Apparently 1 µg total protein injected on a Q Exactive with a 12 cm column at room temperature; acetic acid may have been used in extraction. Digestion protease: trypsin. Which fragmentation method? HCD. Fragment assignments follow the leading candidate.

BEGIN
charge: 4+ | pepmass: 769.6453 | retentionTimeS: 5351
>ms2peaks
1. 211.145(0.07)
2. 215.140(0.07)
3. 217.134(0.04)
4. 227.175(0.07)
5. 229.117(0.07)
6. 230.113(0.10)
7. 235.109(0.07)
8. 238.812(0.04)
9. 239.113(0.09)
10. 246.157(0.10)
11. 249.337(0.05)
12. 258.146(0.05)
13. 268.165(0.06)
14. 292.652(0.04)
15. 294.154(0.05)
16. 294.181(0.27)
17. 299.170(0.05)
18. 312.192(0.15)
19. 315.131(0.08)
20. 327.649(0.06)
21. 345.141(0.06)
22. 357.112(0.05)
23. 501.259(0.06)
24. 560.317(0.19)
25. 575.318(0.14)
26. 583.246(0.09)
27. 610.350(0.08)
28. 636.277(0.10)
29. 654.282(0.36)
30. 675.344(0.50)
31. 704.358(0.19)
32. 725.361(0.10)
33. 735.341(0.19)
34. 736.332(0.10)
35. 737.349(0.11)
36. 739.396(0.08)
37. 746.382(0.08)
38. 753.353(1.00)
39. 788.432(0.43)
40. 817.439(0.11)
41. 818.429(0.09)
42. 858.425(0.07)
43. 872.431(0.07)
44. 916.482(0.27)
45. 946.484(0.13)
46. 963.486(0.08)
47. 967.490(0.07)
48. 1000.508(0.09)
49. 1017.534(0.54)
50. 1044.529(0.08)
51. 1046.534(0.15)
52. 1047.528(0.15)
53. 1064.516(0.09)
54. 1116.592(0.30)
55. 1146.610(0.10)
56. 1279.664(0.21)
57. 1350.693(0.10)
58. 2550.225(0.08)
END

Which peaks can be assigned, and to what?
246.157 -> y2 +AR, 560.317 -> y5 +NSI, 675.344 -> y6 +D, 788.432 -> y7 +L, 916.482 -> y8 +Q, 1017.534 -> y9 +T, 1116.592 -> y10 +V, 1279.664 -> y11 +Y, 1350.693 -> y12 +A, 239.113 -> b2 +TH, 583.246 -> b5 +TQD, 654.282 -> b6 +A, 327.649 -> b6²⁺, 753.353 -> b7 +V, 963.486 -> b9 +PL, 746.382 -> b14²⁺, 1000.508 -> y9-NH3, 636.277 -> b6-H2O, 735.341 -> b7-H2O, 736.332 -> b7-NH3, 1046.534 -> b10-H2O, 1047.528 -> b10-NH3, 725.361 -> a7, 211.145 -> int PL, 215.140 -> int LT, 229.117 -> int LD, 230.113 -> int TQ, 235.109 -> int FS, 268.165 -> int AVP, 294.181 -> int PLT-H2O, 299.170 -> int LGQ, 312.192 -> int PLT, 315.131 -> int QDA, 345.141 -> int TQD

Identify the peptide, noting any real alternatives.
THTQDAVPLTLGQEFSAYVTQLDNSIAR (99%)

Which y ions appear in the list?
y2, y5, y6, y7, y8, y9, y10, y11 and y12.

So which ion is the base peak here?
The identity of the m/z 753.353 peak is b7: the first 7 residues (THTQDAV), charge 1+.